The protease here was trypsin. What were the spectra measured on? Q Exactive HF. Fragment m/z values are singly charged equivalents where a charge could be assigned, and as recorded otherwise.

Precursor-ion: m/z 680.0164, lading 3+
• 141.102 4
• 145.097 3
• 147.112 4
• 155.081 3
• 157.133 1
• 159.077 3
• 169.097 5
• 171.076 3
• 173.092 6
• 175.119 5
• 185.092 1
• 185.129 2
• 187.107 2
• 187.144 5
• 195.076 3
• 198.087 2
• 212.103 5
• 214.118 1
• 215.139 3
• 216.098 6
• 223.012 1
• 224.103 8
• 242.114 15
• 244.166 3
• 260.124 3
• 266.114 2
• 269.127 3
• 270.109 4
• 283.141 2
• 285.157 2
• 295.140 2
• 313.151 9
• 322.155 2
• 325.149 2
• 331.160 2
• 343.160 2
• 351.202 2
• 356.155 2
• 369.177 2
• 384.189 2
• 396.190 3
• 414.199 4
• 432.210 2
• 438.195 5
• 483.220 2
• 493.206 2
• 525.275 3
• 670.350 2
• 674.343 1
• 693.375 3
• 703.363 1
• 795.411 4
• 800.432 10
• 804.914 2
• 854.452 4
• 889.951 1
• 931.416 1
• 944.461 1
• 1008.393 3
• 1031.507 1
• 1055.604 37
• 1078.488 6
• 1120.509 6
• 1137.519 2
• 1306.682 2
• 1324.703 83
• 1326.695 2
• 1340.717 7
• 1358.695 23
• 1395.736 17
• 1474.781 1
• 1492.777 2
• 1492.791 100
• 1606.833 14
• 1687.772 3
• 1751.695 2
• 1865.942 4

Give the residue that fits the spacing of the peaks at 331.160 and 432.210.
Observed 101.050, residue mass 101.048, matched to threonine (T).

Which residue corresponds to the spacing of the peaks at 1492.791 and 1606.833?
The gap is 114.042, which matches asparagine (N), residue mass 114.043.

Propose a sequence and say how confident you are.
ATSATNPAPGDVRPPPASGFK
Confidence: very strong

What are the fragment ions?
141.102 [internal PA-CO], 145.097 [a2], 147.112 [y1], 155.081 [b2-H2O], 159.077 [internal SA], 169.097 [internal PA], 173.092 [b2], 198.087 [internal TN-H2O], 212.103 [internal NP], 216.098 [internal TN], 242.114 [b3-H2O], 260.124 [b3], 270.109 [internal PGD], 283.141 [internal NPA], 313.151 [b4-H2O], 331.160 [b4], 351.202 [y3], 369.177 [internal PGDV], 384.189 [internal ATNP], 414.199 [b5-H2O], 432.210 [b5], 438.195 [internal PAPGD], 525.275 [internal PGDVR], 674.343 [p-NH3(3+)], 795.411 [y16-NH3(2+)], 800.432 [y8], 854.452 [y17(2+)], 1055.604 [y10], 1306.682 [y13-H2O], 1324.703 [y13], 1395.736 [y14], 1474.781 [y15-H2O], 1492.791 [y15], 1606.833 [y16], 1865.942 [y19]

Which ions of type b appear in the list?
b2, b3, b4 and b5.

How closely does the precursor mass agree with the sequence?
The calculated m/z comes out at 680.0166, for an error of -0.3 ppm.

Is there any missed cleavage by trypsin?
None present.

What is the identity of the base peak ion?
m/z 1492.791 represents y15, namely the last 15 residues (PAPGDVRPPPASGFK), charge 1+.